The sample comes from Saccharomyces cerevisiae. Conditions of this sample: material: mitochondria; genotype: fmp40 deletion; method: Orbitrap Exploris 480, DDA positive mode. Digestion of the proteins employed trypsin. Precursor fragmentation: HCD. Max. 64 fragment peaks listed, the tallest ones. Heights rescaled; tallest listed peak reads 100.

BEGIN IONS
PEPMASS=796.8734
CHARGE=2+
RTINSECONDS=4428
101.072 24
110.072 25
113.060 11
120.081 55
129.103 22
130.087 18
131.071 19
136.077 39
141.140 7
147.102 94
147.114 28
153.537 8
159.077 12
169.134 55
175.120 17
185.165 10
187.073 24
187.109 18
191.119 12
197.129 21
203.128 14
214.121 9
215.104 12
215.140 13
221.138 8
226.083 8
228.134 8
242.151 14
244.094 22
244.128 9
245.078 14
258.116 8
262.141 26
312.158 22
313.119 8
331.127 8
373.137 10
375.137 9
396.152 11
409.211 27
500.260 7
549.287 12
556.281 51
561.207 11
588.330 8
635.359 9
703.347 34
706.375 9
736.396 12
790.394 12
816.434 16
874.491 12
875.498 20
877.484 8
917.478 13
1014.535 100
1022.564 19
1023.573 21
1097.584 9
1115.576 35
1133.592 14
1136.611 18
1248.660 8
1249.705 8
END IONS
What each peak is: y1+ at 147.11 | y2+ at 262.14 | y3+ at 409.21 | y4+ at 556.28 | y5+ at 703.35 | y6+ at 816.43 | y7+ at 917.48 | y8+ at 1014.54 | y9+ at 1115.58 | b2+ at 187.07 | b3+ at 244.09 | b4+ at 331.13 | y1-H2O+ at 129.10 | y1-NH3+ at 130.09 | y2-H2O+ at 244.13 | y9-H2O++ at 549.29 | b3-H2O+ at 226.08 | b4-H2O+ at 313.12 | a2+ at 159.08 | int. TL-H2O at 197.13 | int. TL at 215.14 | imm(F) at 120.08
Top hit: AN(deam)GSM(ox)TPTLFFFDK [98%]
Elemental formula: C73H105N15O23S
Mass error: +5.9 ppm
Explained intensity: 45%
Source protein: Probable transcriptional regulatory protein HAH1 (YGR021W, P53212)
Residues: 151-164
Neutral mass: 1591.732 Da